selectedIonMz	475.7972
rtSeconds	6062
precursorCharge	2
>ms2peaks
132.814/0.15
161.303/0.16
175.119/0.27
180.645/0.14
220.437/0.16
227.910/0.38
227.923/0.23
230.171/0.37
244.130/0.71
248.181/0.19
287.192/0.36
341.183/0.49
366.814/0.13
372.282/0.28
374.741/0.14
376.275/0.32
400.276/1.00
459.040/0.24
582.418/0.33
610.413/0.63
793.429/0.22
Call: [TMT6plex]-GIPLPPQ (medium) / [TMT6plex]-GLPLPPQ (very low)
Precursor neutral mass: 949.580 Da
Matched peaks for the leading candidate: tag ion at 230.171, y2 at 244.130, b1 at 287.192, y3 at 341.183, a2 at 372.282, b2 at 400.276, a4 at 582.418, b4 at 610.413

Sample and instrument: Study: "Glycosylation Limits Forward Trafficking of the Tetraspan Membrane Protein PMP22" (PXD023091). The sample was sourced from Homo sapiens. HEK293 cells transfected with myc-PMP22 variants; anti-myc co-IP from CHAPS lysates, chloroform/methanol precipitation, trypsin digestion, TMT 6-plex labelling; MudPIT LC-MS/MS on Q Exactive HF or Exploris 480, DDA HCD. The proteins underwent trypsin digestion. Ion dissociation was performed by HCD.